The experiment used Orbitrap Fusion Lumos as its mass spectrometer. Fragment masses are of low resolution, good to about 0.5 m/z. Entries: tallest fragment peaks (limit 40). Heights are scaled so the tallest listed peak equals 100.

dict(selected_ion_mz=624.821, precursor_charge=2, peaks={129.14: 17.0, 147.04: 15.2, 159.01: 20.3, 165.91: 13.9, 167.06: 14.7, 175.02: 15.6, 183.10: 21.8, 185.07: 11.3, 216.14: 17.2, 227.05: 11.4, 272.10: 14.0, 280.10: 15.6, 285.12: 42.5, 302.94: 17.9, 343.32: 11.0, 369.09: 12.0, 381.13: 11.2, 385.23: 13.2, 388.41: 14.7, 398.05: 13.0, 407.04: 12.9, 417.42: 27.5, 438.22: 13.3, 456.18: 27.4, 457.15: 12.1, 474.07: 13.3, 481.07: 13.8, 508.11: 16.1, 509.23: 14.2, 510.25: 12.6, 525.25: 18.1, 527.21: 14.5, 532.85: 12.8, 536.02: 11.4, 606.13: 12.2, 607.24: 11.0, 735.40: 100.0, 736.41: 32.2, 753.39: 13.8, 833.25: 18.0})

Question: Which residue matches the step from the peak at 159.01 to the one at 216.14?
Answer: Difference 57.13, in line with glycine (G) (residue mass 57.02).

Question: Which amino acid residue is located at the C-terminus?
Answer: R, that is, arginine.

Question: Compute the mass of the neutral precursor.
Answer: Take the m/z, subtract 1.00728, multiply what remains by 2, and you get 1247.627 Da.

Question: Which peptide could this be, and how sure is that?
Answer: SAGSIPLS[Phospho]PLAR (secure)

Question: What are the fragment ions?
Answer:
ion	m/z
b(2)	159.01
y(1)	175.02
b(3)	216.14
b(4)-H2O	285.12
b(4)	302.94
b(5)-H2O	398.05
y(7)++	417.42
y(4)-H2O	438.22
y(4)	456.18
y(5)-H3PO4	525.25
y(5)-NH3	606.13
y(7)-H3PO4	735.40
y(7)	833.25